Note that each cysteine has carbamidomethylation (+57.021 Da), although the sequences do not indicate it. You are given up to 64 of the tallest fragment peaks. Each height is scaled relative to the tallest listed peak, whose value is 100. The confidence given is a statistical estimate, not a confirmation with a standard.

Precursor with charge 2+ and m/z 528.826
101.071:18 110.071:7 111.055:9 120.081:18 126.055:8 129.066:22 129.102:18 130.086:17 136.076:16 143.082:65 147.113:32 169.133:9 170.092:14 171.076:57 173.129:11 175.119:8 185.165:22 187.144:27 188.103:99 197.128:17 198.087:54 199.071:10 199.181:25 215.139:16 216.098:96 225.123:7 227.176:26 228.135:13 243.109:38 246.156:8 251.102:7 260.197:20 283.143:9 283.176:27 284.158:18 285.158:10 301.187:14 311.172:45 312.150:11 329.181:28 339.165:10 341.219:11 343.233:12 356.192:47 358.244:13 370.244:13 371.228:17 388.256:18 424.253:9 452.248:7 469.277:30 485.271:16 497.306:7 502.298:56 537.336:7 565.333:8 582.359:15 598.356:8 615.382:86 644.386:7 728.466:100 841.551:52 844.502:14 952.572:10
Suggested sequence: NTLLLNQLK
Probability correct: 0.99
Modified residues: none
Monoisotopic mass: 1055.6339 Da
Intensity explained: 70%
Bonds covered: 7 of 8
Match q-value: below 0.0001
Protein: MIR domain-containing protein (CHLRE_16g665450v5, A0A2K3CTW4)
Residues: 1075-1083
Neutral mass: 1055.637 Da
Peak annotations: 728.466: y6, 188.103: a2, 216.098: b2, 615.382: y5, 502.298: y4, 198.087: b2-H2O, 841.551: y7, 356.192: int(LNQ), 311.172: b3-H2O, 243.109: int(NQ), 147.113: y1, 469.277: int(LLNQ), 329.181: b3, 187.144: int(TL-CO), 227.176: int(LL), 199.181: int(LL-CO), 260.197: y2, 129.102: y1-H2O, 101.071: imm. Q, 388.256: y3, 197.128: int(TL-H2O), 130.086: y1-NH3, 371.228: y3-NH3, 215.139: int(TL), 485.271: y4-NH3, 301.187: a3, 370.244: y3-H2O, 228.135: int(LN), 341.219: int(LLN), 199.071: b2-NH3, 424.253: b4-H2O, 598.356: y5-NH3, 537.336: b5-H2O

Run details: Sample: Chlamydomonas reinhardtii. The sample: strain: 21gr (CC-1690, mt+); genotype: wild type; material: cilia. The proteins had been digested by trypsin. Peptides were fragmented with HCD and the spectra were recorded on Q Exactive HF.